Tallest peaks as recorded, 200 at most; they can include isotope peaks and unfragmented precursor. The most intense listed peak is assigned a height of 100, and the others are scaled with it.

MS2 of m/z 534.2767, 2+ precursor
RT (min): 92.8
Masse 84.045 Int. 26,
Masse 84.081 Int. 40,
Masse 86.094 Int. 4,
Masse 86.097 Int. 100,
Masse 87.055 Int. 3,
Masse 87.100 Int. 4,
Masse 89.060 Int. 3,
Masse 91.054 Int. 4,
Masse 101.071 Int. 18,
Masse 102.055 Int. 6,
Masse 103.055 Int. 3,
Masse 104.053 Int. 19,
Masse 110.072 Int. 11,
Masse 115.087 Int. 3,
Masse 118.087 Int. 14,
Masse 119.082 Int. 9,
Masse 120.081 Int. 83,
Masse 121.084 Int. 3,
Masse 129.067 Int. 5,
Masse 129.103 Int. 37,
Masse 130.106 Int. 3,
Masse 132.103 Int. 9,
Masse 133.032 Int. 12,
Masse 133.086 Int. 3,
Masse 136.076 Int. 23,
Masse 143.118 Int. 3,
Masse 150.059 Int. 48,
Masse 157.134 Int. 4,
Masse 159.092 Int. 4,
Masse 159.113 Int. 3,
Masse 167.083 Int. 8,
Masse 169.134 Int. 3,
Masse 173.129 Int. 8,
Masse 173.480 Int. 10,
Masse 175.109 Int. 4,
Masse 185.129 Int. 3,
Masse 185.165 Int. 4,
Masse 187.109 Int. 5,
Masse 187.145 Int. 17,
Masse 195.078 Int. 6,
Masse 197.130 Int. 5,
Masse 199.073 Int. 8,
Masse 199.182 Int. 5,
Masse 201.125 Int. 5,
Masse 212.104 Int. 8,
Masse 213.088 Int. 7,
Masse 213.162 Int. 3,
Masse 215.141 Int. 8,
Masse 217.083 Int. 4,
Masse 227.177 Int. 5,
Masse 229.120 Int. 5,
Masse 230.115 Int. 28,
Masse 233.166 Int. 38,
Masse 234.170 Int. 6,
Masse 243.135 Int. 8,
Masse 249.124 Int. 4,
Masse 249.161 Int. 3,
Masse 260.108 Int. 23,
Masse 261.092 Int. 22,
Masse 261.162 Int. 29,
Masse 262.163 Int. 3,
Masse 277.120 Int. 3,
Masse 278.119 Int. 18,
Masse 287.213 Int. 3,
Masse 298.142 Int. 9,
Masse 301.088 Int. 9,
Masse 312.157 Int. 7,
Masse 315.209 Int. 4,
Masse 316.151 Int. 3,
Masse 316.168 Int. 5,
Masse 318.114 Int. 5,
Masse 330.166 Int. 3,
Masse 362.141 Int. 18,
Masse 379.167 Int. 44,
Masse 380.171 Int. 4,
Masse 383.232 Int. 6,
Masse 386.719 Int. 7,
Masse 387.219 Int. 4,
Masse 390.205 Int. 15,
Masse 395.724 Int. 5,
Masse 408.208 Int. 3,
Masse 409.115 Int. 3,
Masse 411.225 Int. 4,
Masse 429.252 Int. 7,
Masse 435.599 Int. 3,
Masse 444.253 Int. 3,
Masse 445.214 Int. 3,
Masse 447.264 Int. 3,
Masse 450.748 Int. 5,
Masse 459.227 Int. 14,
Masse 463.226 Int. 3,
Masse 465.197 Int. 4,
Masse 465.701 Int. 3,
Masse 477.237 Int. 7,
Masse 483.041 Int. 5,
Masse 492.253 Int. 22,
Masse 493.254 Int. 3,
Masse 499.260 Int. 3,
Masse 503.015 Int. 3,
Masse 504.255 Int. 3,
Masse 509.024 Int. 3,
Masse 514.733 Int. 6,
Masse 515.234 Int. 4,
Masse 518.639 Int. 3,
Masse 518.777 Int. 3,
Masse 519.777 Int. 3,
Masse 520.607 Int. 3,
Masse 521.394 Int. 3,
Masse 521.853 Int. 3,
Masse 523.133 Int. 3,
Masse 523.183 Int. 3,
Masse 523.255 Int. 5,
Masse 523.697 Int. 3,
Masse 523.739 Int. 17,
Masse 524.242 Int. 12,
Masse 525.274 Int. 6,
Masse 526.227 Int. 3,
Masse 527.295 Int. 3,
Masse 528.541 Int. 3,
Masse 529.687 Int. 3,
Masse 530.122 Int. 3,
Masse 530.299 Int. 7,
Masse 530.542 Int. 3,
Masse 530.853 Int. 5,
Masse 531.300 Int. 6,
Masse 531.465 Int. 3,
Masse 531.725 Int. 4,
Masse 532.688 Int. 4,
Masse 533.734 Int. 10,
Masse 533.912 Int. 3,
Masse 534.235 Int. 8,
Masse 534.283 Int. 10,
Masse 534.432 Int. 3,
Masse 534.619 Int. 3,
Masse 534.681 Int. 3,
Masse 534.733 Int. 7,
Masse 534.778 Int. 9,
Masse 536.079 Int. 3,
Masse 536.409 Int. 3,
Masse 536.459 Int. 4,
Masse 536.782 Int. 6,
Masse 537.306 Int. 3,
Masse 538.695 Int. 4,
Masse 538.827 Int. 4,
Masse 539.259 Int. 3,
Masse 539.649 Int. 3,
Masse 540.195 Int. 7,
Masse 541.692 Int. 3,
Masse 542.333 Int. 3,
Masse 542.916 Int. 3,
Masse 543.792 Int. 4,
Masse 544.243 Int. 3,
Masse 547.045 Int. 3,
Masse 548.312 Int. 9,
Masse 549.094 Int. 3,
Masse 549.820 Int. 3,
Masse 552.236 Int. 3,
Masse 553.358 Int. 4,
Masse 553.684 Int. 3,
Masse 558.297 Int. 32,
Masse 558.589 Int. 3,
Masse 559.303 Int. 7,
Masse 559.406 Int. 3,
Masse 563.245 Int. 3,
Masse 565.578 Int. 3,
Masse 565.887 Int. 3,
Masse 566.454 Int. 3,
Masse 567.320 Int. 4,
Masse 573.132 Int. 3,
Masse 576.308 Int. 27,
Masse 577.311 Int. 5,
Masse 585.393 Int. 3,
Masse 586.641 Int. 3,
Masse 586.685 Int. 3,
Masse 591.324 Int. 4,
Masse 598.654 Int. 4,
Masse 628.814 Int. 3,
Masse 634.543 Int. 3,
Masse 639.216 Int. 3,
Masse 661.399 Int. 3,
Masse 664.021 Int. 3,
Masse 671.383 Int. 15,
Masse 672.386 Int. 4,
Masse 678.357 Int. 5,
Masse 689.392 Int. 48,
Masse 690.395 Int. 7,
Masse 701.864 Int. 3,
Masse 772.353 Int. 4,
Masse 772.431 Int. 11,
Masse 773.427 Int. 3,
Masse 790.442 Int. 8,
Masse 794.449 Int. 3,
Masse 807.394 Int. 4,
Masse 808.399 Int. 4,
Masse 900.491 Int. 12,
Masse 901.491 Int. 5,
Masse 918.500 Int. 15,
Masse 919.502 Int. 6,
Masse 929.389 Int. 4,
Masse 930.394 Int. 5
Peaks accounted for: y1 +M 150.059, y2 +Q 278.119, y3 +T 379.167, y4 +I 492.253, y5 +V 591.324, y6 +S 678.357, y7 +E 807.394, b2 +FL 261.162, b3 +E 390.205, b4 +S 477.237, b5 +V 576.308, b6 +I 689.392, b7 +T 790.442, b8 +Q 918.500, y2-H2O 260.108, y2-NH3 261.092, y3-NH3 362.141, b4-H2O 459.227, b5-H2O 558.297, b6-H2O 671.383, b7-H2O 772.431, b8-H2O 900.491, a2 233.166, a5 548.312, a6 661.399, prec-H2O++ 525.274, prec++ 534.283, int SV-CO 159.113, int VI-CO 185.165, int SV 187.109, int IT-CO 187.145, int IT-H2O 197.130, int ES-H2O 199.073, int TQ-H2O 212.104, int VI 213.162, int IT 215.141, int ES 217.083, int TQ 230.115, int LE 243.135, int ESV-H2O 298.142, int LES-H2O 312.157, int ESV 316.151, int LES 330.166, immonium E-H2O 84.045, immonium L/I 86.097, immonium Q 101.071, immonium E 102.055, immonium M 104.053, immonium F 120.081, immonium L/I isotope 87.100, immonium F isotope 121.084, a2 isotope 234.170, b2 isotope 262.163, y3 isotope 380.171, y4 isotope 493.254, b5-H2O isotope 559.303, b5 isotope 577.311, b6-H2O isotope 672.386, b6 isotope 690.395, y7 isotope 808.399, b8-H2O isotope 901.491, b8 isotope 919.502
Matches:
  FLESVITQM (confidence 99%)
Modified residues: none; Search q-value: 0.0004; From protein: Exportin-5 (XPO5, Q9HAV4); Measured neutral mass: 1066.539 Da

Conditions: The sample was obtained from Homo sapiens. Experimental condition: run type: fraction series; strain: SK-N-MC expressing HLA-A*02:01; material: cells; health: Ewing sarcoma; treatment: interferon gamma; dose: 100 IU/mL; time: 24 h; extract: HLA class I peptides (bb7.2 immunoprecipitation); fraction: 7. There was no protease digestion in this experiment. These are HCD spectra acquired on Orbitrap Fusion.